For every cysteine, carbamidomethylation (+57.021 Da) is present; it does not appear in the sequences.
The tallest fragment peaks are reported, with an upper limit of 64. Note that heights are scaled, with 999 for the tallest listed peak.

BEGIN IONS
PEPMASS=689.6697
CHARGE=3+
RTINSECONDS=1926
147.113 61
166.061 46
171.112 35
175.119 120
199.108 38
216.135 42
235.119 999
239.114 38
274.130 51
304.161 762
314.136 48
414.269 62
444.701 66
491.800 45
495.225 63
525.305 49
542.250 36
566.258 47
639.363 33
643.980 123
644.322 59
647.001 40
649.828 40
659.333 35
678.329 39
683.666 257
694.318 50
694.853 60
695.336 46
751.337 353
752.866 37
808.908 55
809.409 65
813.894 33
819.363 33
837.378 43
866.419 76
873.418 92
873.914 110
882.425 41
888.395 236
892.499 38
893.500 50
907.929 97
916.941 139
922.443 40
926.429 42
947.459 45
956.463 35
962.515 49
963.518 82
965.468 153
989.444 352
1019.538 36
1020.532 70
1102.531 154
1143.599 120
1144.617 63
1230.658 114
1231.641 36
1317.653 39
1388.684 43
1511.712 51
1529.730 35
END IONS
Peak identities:
ion	m/z
y1 +R	175.119
y2 +E	304.161
y4 +FD	566.258
y5 +Q	694.318
y6 +G	751.337
y7 +H	888.395
y7++	444.701
y8 +T	989.444
y8++	495.225
y9 +I	1102.531
y11 +SK	1317.653
y11++	659.333
y12 +A	1388.684
y12++	694.853
y14++ +LD	808.908
y15++ +D	866.419
y16++ +T	916.941
y17+++ +P	643.980
b2 +HP	235.119
b8	837.378
b9 +K	965.468
b16++	882.425
y16-H2O++	907.929
y17-H2O++	956.463
b8-H2O	819.363
b9-H2O	947.459
b12-H2O++	649.828
b16-H2O++	873.418
b16-NH3++	873.914
p-H2O+++	683.666
int. PT-CO	171.112
int. PT	199.108
int. SK	216.135
int. TH	239.114
int. PTD	314.136
int. PTDLD	542.250
y14++ M+1	809.409
Rank 1: HPTDLDASKITHGQFDER
ID confidence: 0.99
Modifications: none; Elemental formula: C88H135N27O31; Explained intensity: 78%; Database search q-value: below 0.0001; Protein match: Creatine kinase S-type, mitochondrial (Ckmt2, Q6P8J7); Taxon: Mus musculus; Neutral mass: 2065.987 Da; Order taken from the database: L5-D6, F15-D16

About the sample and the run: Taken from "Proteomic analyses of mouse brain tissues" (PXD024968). Species of origin: Mus musculus. Digested with trypsin. Instrument = Q Exactive HF; fragmentation = HCD.